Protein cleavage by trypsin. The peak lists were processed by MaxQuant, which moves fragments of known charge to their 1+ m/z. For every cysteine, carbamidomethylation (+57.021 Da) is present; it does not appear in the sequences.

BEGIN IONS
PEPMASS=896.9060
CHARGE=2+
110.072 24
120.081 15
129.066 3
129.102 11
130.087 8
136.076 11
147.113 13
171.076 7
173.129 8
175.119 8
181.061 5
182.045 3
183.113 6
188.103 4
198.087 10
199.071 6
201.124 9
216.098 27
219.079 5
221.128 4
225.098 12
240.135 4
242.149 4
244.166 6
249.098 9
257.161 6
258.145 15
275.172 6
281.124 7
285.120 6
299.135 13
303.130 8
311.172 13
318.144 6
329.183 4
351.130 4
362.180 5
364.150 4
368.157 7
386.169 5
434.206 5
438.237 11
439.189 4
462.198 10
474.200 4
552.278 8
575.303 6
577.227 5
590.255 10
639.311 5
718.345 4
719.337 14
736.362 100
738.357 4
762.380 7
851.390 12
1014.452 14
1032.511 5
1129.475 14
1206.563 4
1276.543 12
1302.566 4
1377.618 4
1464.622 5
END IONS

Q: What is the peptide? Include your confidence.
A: ISQSTFDYDPSNYQK, probability 99%

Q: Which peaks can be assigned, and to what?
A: 147.113 -> y1; 275.172 -> y2; 438.237 -> y3; 552.278 -> y4; 639.311 -> y5; 736.362 -> y6; 851.390 -> y7; 1014.452 -> y8; 1129.475 -> y9; 1276.543 -> y10; 1464.622 -> y12; 201.124 -> b2; 329.183 -> b3; 129.102 -> y1-H2O; 130.087 -> y1-NH3; 257.161 -> y2-H2O; 258.145 -> y2-NH3; 718.345 -> y6-H2O; 719.337 -> y6-NH3; 183.113 -> b2-H2O; 311.172 -> b3-H2O; 173.129 -> a2; 188.103 -> int(SQ-CO); 198.087 -> int(SQ-H2O); 216.098 -> int(SQ); 281.124 -> int(PSN-H2O); 285.120 -> int(SQS-H2O); 299.135 -> int(PSN); 303.130 -> int(SQS); 364.150 -> int(TFD); 462.198 -> int(PSNY); 590.255 -> int(PSNYQ); 120.081 -> imm. F; 136.076 -> imm. Y